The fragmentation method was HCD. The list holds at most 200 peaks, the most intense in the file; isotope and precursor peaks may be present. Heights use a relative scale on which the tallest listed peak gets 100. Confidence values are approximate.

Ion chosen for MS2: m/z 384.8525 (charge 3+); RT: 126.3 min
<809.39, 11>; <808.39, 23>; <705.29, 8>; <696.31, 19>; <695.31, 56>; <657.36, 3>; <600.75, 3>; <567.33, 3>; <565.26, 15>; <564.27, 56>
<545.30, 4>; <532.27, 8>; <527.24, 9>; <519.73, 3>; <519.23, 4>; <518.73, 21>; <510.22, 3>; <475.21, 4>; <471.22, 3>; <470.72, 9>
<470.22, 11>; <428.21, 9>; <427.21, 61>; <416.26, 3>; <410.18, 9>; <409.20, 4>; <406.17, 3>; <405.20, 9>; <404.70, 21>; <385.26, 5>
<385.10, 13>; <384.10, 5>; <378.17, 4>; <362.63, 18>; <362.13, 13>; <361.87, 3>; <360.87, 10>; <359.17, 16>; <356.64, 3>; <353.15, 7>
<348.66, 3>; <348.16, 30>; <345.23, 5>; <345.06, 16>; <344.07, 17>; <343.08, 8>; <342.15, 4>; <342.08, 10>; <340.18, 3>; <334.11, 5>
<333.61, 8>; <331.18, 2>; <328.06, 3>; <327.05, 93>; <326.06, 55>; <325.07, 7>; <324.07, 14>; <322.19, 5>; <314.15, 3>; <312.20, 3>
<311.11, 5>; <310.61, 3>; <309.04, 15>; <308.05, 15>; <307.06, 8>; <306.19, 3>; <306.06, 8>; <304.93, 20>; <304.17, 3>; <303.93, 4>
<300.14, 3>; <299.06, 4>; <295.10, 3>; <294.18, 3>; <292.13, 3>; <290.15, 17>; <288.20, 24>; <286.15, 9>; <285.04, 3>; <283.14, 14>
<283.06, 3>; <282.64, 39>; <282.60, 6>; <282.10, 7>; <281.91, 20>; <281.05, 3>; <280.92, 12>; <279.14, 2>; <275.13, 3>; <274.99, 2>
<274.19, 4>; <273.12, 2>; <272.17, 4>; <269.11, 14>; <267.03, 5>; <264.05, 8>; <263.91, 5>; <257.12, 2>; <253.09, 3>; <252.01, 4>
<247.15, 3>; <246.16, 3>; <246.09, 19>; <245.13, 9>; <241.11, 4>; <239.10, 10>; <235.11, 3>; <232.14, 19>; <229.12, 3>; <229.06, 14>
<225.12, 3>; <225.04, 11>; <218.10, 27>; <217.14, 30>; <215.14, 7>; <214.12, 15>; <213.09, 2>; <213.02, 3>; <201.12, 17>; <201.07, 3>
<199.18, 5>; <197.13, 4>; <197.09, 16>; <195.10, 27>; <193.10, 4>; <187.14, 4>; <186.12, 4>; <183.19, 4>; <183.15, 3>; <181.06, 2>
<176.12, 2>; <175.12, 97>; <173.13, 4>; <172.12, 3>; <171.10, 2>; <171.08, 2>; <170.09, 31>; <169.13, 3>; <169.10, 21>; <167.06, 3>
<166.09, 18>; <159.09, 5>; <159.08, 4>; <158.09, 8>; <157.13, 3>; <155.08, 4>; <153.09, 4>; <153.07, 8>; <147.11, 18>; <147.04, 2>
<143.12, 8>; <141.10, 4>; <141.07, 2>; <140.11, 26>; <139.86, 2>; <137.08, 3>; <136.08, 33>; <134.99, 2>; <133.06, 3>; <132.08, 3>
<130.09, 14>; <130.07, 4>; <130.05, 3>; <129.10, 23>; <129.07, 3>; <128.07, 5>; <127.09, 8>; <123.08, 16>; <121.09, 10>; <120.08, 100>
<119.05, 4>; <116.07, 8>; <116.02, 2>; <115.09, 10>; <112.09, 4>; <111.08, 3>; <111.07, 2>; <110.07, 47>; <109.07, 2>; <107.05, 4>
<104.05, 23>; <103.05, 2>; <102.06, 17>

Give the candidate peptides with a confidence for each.
VNMLMHHDR
Confidence: 0.99

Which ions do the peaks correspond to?
ion	m/z
y1+	175.12
y3+	427.21
y4+	564.27
y5+	695.31
immonium H	110.07
y4++	282.64
y5++	348.16
y6+	808.39
immonium M	104.05
y8-NH3++	518.73
y6++	404.70
y5+ M+1	696.31
y2+	290.15
int(NML)	359.17
b2-NH3+	197.09
b2+	214.12
y4+ M+1	565.26
y4++ M+1	283.14
y7++	470.22
y6+ M+1	809.39
y7++ M+1	470.72
y3+ M+1	428.21
y6++ M+1	405.20
y3-NH3+	410.18
y8++	527.24
y1-NH3+	158.09
immonium R-NH3	112.09
a2+	186.12
y8-NH3++ M+1	519.23
y3-H2O+	409.20
int(MHH)	406.17
y7++ M+2	471.22
y8-NH3++ M+2	519.73
y5++ M+1	348.66
immonium H M+1	111.07
y2-NH3+	273.12

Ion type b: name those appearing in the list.
b2.